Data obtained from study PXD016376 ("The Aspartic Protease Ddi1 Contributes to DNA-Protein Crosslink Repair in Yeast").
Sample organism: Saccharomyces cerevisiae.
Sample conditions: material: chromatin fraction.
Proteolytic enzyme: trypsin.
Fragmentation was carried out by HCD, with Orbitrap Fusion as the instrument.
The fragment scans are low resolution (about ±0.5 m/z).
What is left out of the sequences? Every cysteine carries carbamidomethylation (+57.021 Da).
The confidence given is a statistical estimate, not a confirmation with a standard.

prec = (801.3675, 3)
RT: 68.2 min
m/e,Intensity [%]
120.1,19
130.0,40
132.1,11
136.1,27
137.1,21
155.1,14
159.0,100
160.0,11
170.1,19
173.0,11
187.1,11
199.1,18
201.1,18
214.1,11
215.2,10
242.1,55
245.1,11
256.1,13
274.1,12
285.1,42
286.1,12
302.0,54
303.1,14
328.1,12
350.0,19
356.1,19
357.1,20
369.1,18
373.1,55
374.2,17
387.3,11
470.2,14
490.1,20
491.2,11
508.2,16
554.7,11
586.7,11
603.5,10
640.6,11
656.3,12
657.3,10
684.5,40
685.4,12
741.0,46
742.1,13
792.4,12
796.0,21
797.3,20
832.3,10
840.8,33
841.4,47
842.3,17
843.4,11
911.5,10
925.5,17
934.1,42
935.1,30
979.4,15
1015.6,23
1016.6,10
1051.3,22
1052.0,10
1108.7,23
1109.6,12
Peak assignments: 155.1 y1, 242.1 y2, 357.1 y3, 470.2 y4, 656.3 y5, 842.3 y7, 979.4 y8, 490.1 y8^2+, 554.7 y9^2+, 684.5 y12^2+, 741.0 y13^2+, 797.3 y14^2+, 840.8 y15^2+, 934.1 y16^2+, 1015.6 y17^2+, 1051.3 y18^2+, 1108.7 y19^2+, 302.0 b2, 373.1 b3, 274.1 a2, 508.2 a4, 136.1 Imm-Y, 159.0 Imm-W, 374.2 b3 iso1, 843.4 y7 iso1
Peptide candidates:
1. WDAYWSLLSGDEHGEWLDSK[+8.0142] (99%)
PTMs: a heavy SILAC label on K20; Formula: C104[13C]6H148N24[15N]2O35; Monoisotopic mass: 2401.0742 Da; Bonds covered: 16 of 19; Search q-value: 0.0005; Protein: Probable phosphoglycerate mutase PMU1 (PMU1, P36069); Taxon: Saccharomyces cerevisiae